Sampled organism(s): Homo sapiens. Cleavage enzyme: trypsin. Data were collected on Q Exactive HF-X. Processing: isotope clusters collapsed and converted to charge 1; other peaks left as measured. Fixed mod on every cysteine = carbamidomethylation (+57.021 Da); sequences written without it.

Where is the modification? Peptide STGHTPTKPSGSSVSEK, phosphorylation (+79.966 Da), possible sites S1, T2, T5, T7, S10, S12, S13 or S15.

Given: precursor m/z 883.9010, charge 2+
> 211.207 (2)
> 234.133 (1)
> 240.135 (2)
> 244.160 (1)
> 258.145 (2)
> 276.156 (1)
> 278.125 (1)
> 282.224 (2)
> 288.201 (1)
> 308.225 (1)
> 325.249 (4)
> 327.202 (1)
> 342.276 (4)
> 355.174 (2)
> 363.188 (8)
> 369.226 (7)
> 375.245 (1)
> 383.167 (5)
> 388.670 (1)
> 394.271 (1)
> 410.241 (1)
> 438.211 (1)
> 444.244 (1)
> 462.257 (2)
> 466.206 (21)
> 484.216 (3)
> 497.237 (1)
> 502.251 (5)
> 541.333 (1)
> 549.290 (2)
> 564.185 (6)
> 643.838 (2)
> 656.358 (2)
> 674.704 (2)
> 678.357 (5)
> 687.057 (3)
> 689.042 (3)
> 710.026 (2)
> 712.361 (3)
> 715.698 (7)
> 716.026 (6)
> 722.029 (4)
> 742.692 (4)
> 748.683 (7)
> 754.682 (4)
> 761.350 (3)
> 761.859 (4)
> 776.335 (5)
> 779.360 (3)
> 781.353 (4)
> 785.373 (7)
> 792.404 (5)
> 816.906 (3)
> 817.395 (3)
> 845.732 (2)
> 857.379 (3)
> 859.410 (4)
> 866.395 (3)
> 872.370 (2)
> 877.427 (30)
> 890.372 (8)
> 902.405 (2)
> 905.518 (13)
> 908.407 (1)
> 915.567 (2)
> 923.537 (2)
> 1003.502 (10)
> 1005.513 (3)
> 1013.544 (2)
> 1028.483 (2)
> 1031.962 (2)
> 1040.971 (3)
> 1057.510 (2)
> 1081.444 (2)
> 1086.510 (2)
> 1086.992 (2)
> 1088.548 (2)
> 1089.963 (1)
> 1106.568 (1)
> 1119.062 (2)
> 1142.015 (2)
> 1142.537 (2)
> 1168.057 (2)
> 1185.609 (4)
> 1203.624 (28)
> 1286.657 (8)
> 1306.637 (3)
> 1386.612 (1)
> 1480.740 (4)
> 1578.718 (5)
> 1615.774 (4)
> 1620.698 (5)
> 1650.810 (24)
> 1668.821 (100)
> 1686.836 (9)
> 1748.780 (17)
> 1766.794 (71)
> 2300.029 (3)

Compatible with b5 at 564.185, y11 at 1106.568 and y12 at 1203.624: T5. Not compatible: T7. The evidence from b4 at 383.167, y14^2 at 761.350 and y15 at 1578.718 fits T5 and not T2. The ion evidence from b4 at 383.167, y14^2 at 761.350 and y15 at 1578.718 matches a modified T5 and not a modification on S1. T5 bears the modification, and the peptide is STGHT[Phospho]PTKPSGSSVSEK.

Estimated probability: 99%
Annotated peaks: 258.145: y2-H2O; 276.156: y2; 327.202: internal PTK; 355.174: a4; 363.188: y3; 383.167: b4; 444.244: y4-H2O; 462.257: y4; 466.206: b5-H3PO4; 549.290: y5; 564.185: b5; 643.838: y13-H3PO4^2; 712.361: y14-H3PO4^2; 761.350: y14^2; 761.859: b16-H3PO4^2; 781.353: y15-NH3^2; 792.404: b8-H3PO4; 859.410: y9-H2O; 872.370: b8-H2O; 877.427: y9; 890.372: b8; 1005.513: y10; 1088.548: y11-H2O; 1106.568: y11; 1185.609: y12-H2O; 1203.624: y12; 1286.657: y13-H3PO4; 1306.637: b14-H3PO4; 1386.612: b14-H2O; 1480.740: y15-H3PO4; 1578.718: y15; 1620.698: b16; 1766.794: precursor